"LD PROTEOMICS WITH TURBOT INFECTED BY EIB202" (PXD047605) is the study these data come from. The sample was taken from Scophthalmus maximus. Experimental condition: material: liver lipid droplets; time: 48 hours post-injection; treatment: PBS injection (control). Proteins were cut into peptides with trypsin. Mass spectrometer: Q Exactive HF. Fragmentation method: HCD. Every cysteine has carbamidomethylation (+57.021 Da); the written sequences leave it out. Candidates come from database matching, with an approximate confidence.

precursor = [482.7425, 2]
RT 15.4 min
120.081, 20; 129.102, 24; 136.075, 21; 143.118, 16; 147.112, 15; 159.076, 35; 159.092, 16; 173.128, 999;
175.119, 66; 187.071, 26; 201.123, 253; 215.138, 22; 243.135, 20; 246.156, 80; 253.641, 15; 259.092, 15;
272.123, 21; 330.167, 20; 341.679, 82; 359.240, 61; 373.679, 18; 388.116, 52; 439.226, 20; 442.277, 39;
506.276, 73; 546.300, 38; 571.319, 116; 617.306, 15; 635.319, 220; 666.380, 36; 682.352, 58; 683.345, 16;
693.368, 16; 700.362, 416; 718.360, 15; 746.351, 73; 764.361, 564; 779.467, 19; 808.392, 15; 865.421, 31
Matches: {"SLEEM[Oxidation]LAR": "99%"}
Modifications: oxidation on M5
Mass error: +0.9 ppm
Cleavages seen: 7 of 7
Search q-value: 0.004
Observed mass: 963.470 Da
Stretches of unproven order: none
Peaks accounted for:
* 175.119 = y1 +R
* 246.156 = y2 +A
* 359.240 = y3 +L
* 506.276 = y4 +M[Oxidation]
* 253.641 = y4++
* 635.319 = y5 +E
* 764.361 = y6 +E
* 439.226 = y7++ +L
* 201.123 = b2 +SL
* 330.167 = b3 +E
* 442.277 = y4-CH4SO
* 571.319 = y5-CH4SO
* 617.306 = y5-H2O
* 700.362 = y6-CH4SO
* 746.351 = y6-H2O
* 373.679 = y6-H2O++
* 173.128 = a2
* 215.138 = internal-LE-CO
* 243.135 = internal-LE
* 259.092 = internal-EE
Probably mixed in: VGDFGAVSGR, 2+, precursor 482.75. Ions: b3 272.123, y6 546.300, y7 693.368, y8 808.392, y9 865.421